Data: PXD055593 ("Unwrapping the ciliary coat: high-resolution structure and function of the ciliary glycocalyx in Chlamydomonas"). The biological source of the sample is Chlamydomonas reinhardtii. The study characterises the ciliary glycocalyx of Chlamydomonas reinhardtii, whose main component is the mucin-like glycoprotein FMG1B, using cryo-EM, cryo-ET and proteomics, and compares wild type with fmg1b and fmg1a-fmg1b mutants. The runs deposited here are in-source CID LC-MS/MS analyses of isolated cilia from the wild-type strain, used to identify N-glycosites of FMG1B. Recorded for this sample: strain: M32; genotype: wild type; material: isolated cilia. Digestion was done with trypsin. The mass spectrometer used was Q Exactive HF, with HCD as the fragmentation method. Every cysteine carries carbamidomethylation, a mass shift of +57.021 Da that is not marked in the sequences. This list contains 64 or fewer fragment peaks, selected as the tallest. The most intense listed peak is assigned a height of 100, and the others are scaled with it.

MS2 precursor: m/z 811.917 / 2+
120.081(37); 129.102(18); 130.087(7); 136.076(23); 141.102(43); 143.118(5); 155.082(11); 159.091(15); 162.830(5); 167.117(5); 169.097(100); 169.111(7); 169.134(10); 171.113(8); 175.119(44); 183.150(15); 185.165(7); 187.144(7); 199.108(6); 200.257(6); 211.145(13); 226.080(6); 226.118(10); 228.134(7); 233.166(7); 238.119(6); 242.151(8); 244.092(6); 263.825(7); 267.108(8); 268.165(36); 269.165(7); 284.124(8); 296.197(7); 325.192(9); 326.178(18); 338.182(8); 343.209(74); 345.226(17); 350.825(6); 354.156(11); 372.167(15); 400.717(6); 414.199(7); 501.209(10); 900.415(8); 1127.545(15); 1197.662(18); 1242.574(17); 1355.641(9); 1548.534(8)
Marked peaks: b2+ = 169.097; y3+ = 343.209; y1+ = 175.119; a2+ = 141.102; b3+ = 268.165; y13+ = 1242.574; y12+ = 1127.545; y9+ = 900.415; DPA internal = 284.124; AV internal = 171.113; GAV internal = 228.134; DGA internal = 244.092; AV-CO internal = 143.118
Rank 1: PAVLDGAVEQAGGDPAR (0.90)
Modifications: none
Calculated mass: 1621.8060 Da
From protein: Uncharacterized protein (CHLRE_01g017650v5, A0A2K3E5X9)
Taxon: Chlamydomonas reinhardtii
Measured neutral mass: 1621.819 Da
Stretches of unproven order: P1-A2, G6-V8, E9-D14, P15-A16